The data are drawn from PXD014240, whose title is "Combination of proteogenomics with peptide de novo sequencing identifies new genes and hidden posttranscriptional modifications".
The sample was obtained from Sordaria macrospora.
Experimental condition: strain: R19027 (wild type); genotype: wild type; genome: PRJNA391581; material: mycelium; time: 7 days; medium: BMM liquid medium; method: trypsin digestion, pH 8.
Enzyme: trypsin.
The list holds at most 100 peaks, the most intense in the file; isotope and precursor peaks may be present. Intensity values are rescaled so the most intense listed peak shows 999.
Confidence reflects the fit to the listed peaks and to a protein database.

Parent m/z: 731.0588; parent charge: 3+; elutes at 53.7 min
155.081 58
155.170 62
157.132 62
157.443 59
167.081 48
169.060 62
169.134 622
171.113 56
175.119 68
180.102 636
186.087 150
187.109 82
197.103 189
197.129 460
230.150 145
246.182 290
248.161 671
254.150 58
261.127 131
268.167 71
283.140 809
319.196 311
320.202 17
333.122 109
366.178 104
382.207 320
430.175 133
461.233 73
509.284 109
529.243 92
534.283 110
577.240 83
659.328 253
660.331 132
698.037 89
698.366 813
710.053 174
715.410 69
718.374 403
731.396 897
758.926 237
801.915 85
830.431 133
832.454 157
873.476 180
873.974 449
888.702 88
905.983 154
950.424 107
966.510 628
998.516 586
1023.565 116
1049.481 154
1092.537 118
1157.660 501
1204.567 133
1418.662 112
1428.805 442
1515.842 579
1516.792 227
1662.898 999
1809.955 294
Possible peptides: {"VPGQM(ox)FSGTLGLLRPSSQATK": "99%"}
PTMs: oxidation on M5; Chemical formula: C95H159N27O30S; Calculated mass: 2190.1467 Da; Error: +3.6 ppm; Share of listed intensity explained: 48%; Bond coverage: 11 of 20; From protein: RNB domain-containing protein (SMACR_07544, A0A8S8ZWR5); Location: 580-600; Organism: Sordaria macrospora; Measured neutral mass: 2190.155 Da; Residues whose order the peaks leave open: V1-P2, G8-L10, G11-R14, P15-S16, S17-Q18, T20-K21
Peak annotations: 155.081: internal-PG; 169.134: a2; 171.113: internal-LG; 186.087: internal-GQ; 197.129: b2; 230.150: y2-H2O; 248.161: y2; 254.150: b3; 283.140: internal-PGQ; 319.196: y3; 320.202: y3 isotope; 333.122: internal-GQM(ox); 382.207: b4; 430.175: internal-PGQM(ox); 529.243: b5; 534.283: y5; 577.240: internal-PGQM(ox)F; 718.374: y7; 1157.660: y11; 1428.805: y14; 1515.842: y15; 1662.898: y16; 1809.955: y17